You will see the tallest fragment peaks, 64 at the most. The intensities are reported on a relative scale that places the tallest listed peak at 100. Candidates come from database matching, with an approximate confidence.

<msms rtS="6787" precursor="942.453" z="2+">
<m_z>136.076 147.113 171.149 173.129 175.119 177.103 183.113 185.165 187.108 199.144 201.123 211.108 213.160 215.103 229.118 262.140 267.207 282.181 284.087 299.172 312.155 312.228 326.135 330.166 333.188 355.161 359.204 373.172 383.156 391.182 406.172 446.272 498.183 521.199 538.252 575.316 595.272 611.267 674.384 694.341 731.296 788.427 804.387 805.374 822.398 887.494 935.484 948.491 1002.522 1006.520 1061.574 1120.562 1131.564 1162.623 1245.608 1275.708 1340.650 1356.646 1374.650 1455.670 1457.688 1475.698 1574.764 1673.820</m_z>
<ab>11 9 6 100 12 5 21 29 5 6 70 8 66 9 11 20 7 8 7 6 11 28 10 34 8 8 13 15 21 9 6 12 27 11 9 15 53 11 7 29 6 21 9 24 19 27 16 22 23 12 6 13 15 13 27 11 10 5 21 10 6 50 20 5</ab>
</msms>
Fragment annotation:
m/z 147.113: y1
m/z 262.140: y2
m/z 391.182: y3
m/z 538.252: y4
m/z 595.272: y5
m/z 694.341: y6
m/z 822.398: y7
m/z 935.484: y8
m/z 1006.520: y9
m/z 1120.562: y10
m/z 1340.650: y12
m/z 1455.670: y13
m/z 201.123: b2
m/z 330.166: b3
m/z 373.172: y3-H2O
m/z 804.387: y7-H2O
m/z 805.374: y7-NH3
m/z 183.113: b2-H2O
m/z 312.155: b3-H2O
m/z 173.129: a2
m/z 187.108: VD-CO internal
m/z 211.108: VE-H2O internal
m/z 215.103: VD internal
m/z 229.118: VE internal
m/z 299.172: NAI internal
m/z 406.172: GYNA internal
m/z 136.076: Imm-Y
Potential peptides:
1) TVEVDGYNAIQVGFEDK: 99%
Modifications: none; Elemental formula: C83H126N20O30; Residues whose order the peaks leave open: T1-V2, G6-Y7

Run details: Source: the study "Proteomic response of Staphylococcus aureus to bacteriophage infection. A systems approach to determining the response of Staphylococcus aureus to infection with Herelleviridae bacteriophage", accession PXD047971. Sampled organism(s): Staphylococcus aureus. Sample details: strain: SA191REV (sequence type 239); material: cells; medium: LB. Enzyme used for proteolysis: trypsin. Instrument = Q Exactive HF.